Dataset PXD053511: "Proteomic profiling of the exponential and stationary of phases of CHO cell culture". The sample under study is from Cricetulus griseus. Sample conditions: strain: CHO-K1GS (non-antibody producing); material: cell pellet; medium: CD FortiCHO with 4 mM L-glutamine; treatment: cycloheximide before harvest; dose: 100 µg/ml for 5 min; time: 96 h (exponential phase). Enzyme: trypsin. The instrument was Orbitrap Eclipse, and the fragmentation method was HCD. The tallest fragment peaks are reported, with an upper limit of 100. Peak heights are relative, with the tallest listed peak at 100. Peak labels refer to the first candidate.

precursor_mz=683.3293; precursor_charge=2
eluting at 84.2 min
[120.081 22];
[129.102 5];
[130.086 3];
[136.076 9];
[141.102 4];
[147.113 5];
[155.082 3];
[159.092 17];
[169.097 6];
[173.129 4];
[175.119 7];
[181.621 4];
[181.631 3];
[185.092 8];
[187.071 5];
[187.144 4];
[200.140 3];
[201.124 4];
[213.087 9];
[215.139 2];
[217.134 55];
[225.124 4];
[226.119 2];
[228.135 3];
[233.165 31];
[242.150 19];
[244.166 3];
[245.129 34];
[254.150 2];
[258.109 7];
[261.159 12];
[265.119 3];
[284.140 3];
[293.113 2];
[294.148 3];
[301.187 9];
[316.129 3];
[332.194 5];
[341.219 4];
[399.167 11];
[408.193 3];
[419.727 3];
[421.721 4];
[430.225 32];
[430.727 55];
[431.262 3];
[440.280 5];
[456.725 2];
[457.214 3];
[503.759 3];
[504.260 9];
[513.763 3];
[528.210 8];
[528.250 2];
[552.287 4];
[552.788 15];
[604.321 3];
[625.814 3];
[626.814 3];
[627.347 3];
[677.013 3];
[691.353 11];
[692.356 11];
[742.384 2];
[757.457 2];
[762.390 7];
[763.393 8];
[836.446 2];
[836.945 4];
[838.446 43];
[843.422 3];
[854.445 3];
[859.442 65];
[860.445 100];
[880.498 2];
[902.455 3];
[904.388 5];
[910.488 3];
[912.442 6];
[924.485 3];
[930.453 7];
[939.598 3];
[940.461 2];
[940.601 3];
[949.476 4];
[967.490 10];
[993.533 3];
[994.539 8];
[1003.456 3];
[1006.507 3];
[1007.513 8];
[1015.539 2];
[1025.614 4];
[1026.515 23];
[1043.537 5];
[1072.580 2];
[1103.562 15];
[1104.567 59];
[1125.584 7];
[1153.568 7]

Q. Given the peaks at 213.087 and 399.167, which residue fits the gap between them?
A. The gap comes to 186.080. The residue that fits is tryptophan (W), residue mass 186.079.

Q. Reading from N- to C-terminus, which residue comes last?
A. Lysine, symbol K.

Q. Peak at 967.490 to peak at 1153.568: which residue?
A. The residue mass of tryptophan (W) is 186.079, which matches the gap of 186.078.

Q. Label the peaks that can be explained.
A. 147.113 [y1]; 261.159 [y3]; 332.194 [y4]; 431.262 [y5]; 838.446 [y8]; 419.727 [y8++]; 967.490 [y9]; 1153.568 [y10]; 625.814 [y11++]; 213.087 [b2]; 399.167 [b3]; 528.210 [b4]; 129.102 [y1-H2O]; 130.086 [y1-NH3]; 949.476 [y9-H2O]; 185.092 [a2]; 120.081 [F immonium]; 136.076 [Y immonium]; 159.092 [W immonium]

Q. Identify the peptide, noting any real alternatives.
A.
1. DPWEPFYVAGGK | 99%
Apparently also in the isolation window: RLEDLSESIVNDFAYM(+15.99)K (3+, m/z 682.67): 294.148 [y2]; 457.214 [y3]; 528.250 [y4]; 627.347 [b5]; 843.422 [b7]; 904.388 [y7]; 930.453 [b8]; 1003.456 [y8]; 1043.537 [b9]